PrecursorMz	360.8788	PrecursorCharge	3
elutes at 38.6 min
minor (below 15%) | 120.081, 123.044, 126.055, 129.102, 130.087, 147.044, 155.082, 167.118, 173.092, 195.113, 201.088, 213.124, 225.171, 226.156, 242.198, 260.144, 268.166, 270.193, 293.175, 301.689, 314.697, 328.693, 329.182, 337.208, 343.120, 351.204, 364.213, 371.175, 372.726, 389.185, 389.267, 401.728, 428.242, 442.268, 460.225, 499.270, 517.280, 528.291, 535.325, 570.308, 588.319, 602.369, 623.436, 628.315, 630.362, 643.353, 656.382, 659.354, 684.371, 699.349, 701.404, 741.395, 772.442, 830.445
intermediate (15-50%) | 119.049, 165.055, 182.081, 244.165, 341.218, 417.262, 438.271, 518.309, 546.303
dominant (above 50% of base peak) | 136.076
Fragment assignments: y2 +PK = 244.17, y3 +P = 341.22, y4 +P = 438.27, y5 +P = 535.33, y5 2+ = 268.17, b2 +RI = 270.19, b3 +F = 417.26, b4 +E = 546.30, b5 +P = 643.35, y1-H2O = 129.10, y1-NH3 = 130.09, y2-H2O = 226.16, b4-H2O = 528.29, a2 = 242.20, a3 = 389.27, a4 = 518.31, imm(F) = 120.08
Top candidate: RIFEPPPPK 99%
Mods: none
Elemental formula: C52H81N13O12
Calculated monoisotopic mass: 1079.6128 Da
Mass error: +1.7 ppm
Intensity explained: 38%
Bonds covered: 6 of 8
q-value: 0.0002

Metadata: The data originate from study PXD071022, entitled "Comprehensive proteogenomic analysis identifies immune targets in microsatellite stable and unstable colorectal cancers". In terms of species, the sample is from Homo sapiens. Sample details: material: primary tumor tissue (colon); clinical group: colorectal adenocarcinoma; extract: HLA class I peptides (W6/32 immunoprecipitation). Note that the peptides were measured with no protease digestion. The instrument in this experiment was Orbitrap Ascend.